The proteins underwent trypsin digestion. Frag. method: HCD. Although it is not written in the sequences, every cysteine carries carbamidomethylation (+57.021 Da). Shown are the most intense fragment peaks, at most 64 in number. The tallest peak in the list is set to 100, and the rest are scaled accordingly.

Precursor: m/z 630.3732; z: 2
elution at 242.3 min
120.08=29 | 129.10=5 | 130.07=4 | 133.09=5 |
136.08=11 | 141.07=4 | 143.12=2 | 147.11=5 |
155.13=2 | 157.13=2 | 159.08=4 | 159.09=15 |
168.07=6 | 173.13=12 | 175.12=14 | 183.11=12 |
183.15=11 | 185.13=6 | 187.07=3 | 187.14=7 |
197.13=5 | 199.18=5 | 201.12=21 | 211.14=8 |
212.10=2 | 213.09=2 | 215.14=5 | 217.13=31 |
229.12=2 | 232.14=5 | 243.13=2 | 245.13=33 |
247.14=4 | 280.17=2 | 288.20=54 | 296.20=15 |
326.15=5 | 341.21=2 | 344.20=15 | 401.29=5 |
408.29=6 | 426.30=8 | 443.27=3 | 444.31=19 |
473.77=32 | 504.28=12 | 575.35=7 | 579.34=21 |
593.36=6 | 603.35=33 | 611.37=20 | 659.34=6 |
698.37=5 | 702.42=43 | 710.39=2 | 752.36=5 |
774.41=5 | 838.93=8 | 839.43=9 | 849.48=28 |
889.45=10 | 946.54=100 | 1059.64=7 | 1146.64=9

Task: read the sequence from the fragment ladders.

Charge 2+ and m/z 630.3732 put the neutral mass of the precursor at 1258.732 Da.

Series: y; read from: C-terminus; start: water plus a proton (19.018):
y1 175.12: +156.10 = R
y2 288.20: +113.08 = L/I
y4 504.28: +216.08 = possibly D + T, or E + S
y5 603.35: +99.07 = V
y6 702.42: +99.07 = V
y7 849.48: +147.06 = F
y8 946.54: +97.06 = P
y10 1146.64: +200.10 = possibly L/I + S, or T + V
Difference between MH+ and the last y ion: 113.10 = L/I

These singly charged ions give only part of the sequence: L[200.10]PFVV[216.08]LR. L = Leu or Ile.

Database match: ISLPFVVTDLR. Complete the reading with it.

200.10 = SL (calculated 200.116)
216.08 = TD (calculated 216.075)
Calculated mass 1258.729 Da; observed 1258.732 Da.

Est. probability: 0.99
Peak identities: y1 (175.12), y2 (288.20), y4 (504.28), y5 (603.35), y6 (702.42), y7 (849.48), y8 (946.54), y8(2+) (473.77), y10 (1146.64), b2 (201.12), b2-H2O (183.11), b3-H2O (296.20), a2 (173.13), internal LP-CO (183.15), internal LP (211.14), internal PF-CO (217.13), internal DL (229.12), internal PF (245.13), internal FV (247.14), internal PFV (344.20), internal PFVV (443.27), internal PFVVTD (659.34), imm. F (120.08)